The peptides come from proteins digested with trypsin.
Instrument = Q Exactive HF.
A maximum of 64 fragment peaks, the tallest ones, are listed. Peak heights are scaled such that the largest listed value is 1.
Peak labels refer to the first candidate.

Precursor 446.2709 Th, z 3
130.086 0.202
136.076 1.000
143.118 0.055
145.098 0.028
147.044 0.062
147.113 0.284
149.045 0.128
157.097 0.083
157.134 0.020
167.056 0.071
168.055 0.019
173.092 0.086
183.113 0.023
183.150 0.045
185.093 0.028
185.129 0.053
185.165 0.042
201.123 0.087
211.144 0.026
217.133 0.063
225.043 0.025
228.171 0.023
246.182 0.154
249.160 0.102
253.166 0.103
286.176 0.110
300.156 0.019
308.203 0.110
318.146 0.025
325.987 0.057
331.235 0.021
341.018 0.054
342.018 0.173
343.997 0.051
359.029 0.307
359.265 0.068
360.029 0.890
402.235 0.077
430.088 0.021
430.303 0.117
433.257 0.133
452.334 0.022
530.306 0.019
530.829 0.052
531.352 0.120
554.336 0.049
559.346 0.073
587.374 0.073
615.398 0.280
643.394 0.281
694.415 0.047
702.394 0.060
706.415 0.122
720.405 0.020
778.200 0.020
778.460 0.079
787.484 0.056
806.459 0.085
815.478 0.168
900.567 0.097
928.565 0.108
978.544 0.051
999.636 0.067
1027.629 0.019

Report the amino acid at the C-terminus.
The residue is lysine (K).

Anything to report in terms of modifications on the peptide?
No.

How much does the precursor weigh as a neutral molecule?
1335.791 Da, from (m/z − 1.00728) × 3.

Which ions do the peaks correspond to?
y1	147.113
y2	246.182
y3	359.265
y4	430.303
y5	531.352
y6	694.415
y9(2+)	530.829
y10(2+)	587.374
b3	433.257
b3(2+)	217.133
b4	530.306
b5	643.394
b6	806.459
b8	978.544
y1-NH3	130.086
y2-H2O	228.171
a2	249.160
a5	615.398
a6	778.460
int TA-CO	145.098
int AL-CO	157.134
int TA	173.092
int PL-CO	183.150
int AL	185.129
int PL	211.144
int TAL	286.176
immonium Y	136.076

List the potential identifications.
* YLRPLYTALVK (prob. 99%)

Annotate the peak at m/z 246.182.
The signal at m/z 246.182 is annotated y2: the last 2 residues (VK), charge 1+.

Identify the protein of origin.
soluble epoxide hydrolase (KK1_031316, A0A151RX11), residues 524 to 534.